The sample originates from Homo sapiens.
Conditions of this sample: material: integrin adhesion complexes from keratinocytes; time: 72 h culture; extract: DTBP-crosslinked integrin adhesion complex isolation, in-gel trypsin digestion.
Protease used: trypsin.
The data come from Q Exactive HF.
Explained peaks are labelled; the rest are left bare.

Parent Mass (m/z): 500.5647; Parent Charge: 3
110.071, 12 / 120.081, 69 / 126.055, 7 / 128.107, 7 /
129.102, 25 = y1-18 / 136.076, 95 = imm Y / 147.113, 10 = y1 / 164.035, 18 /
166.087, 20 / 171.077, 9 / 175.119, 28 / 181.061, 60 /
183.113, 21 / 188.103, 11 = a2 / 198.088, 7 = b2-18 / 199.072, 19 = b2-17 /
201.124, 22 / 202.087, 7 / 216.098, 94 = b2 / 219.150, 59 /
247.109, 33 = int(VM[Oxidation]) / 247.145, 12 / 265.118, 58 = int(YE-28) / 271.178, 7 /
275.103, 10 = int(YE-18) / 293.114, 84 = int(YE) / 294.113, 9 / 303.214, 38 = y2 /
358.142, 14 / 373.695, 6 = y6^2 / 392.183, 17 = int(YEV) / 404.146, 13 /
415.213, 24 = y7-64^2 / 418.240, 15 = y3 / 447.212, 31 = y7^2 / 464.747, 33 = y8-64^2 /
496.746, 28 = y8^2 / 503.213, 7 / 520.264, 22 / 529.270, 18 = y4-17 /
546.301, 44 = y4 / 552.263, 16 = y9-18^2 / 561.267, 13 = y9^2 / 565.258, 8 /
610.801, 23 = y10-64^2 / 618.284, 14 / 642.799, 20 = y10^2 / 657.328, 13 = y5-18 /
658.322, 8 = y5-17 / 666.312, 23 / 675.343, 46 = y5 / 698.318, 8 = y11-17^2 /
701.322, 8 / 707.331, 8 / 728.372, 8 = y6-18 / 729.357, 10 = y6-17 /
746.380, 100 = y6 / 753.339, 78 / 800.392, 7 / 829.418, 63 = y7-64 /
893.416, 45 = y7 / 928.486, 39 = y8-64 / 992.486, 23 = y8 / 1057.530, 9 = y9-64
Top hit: SQYEVM[Oxidation]AEQN[Deamidated]RK
Confidence: 0.99
Mods: oxidation on M6 and deamidation on N10
Monoisotopic mass: 1498.6722 Da
Error: +0.0 ppm
Explained intensity: 67%
Cleavages seen: 10 of 11
Protein: Keratin, type I cytoskeletal 19 (KRT19, P08727)
Protein positions: 254-265
Organism: Homo sapiens
Observed mass: 1498.672 Da